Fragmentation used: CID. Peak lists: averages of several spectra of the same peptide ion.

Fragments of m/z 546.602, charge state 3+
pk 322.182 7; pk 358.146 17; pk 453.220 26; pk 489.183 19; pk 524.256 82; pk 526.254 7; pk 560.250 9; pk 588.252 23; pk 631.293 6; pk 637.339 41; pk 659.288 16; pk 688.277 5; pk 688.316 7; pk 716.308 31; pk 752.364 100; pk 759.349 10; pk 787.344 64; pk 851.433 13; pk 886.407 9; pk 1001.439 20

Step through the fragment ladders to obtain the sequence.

Precursor m/z 546.602, charge 3+, neutral mass 1636.784 Da.

y ladder from the C-terminus, baseline water + proton = 19.018:
y2 322.182: +303.164 = a gap consistent with F + R
y3 453.220: +131.038 = M
y4 524.256: +71.036 = A
y5 637.339: +113.083 = L/I
y6 752.364: +115.025 = D
y7 851.433: +99.069 = V
MH+ - last y ion: 786.36 = a gap, left open

The b series is read from the N-terminus and starts from a proton (1.007):
b? 358.146: +357.139 = a gap, left open
b? 489.183: +131.037 = M
b? 588.252: +99.069 = V
b? 659.288: +71.036 = A
b? 716.308: +57.020 = G
b? 787.344: +71.036 = A
b? 886.407: +99.063 = V
b? 1001.439: +115.032 = D

These steps get as far as <gap 357.139>MVAGAVDLAM<gap 303.164>, leaving the gaps open. Mass does not tell L from I, so L stands for either.

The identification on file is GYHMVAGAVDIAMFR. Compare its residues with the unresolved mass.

GYH weighs 357.144, for the gap of 357.139.
FR weighs 303.170, for the gap of 303.164.
The peptide's calculated mass is 1636.785 Da.

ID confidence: 99%
Peak identities:
m/z 322.182: y2
m/z 453.220: y3
m/z 524.256: y4
m/z 637.339: y5
m/z 752.364: y6
m/z 851.433: y7
m/z 358.146: b3
m/z 489.183: b4
m/z 588.252: b5
m/z 659.288: b6
m/z 716.308: b7
m/z 787.344: b8
m/z 886.407: b9
m/z 1001.439: b10
m/z 560.250: a5
m/z 631.293: a6
m/z 688.316: a7
m/z 759.349: a8